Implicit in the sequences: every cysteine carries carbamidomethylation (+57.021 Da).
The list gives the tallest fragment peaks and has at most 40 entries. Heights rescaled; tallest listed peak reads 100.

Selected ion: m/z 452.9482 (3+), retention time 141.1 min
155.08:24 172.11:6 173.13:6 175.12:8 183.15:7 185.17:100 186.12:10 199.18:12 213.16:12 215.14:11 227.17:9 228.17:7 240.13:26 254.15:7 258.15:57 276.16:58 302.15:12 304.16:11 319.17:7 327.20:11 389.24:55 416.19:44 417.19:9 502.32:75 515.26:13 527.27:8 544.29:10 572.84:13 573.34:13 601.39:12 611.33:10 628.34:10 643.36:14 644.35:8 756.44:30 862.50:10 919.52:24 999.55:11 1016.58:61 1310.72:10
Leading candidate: LVKPGFNVLIEK
Estimated confidence: 99%
Modifications: none; Elemental formula: C65H109N15O16; Theoretical neutral mass: 1355.8177 Da; Precursor error: +3.8 ppm; Backbone bonds with an ion: 8 of 11; Observed mass: 1355.823 Da
Fragment ions:
- 155.08: internal-PG
- 185.17: a2
- 199.18: internal-LI-CO
- 213.16: b2
- 227.17: internal-LI
- 228.17: internal-VK
- 258.15: y2-H2O
- 276.16: y2
- 302.15: internal-PGF
- 327.20: internal-NVL
- 389.24: y3
- 416.19: internal-PGFN
- 502.32: y4
- 515.26: internal-PGFNV
- 572.84: y10++
- 573.34: y10++ isotope
- 601.39: y5
- 628.34: internal-PGFNVL
- 756.44: b7
- 862.50: y7
- 919.52: y8
- 999.55: y9-NH3
- 1016.58: y9

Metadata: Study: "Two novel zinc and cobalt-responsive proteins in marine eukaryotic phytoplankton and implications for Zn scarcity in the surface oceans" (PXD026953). The peptides result from digestion with trypsin. Instrument for these spectra: Q Exactive.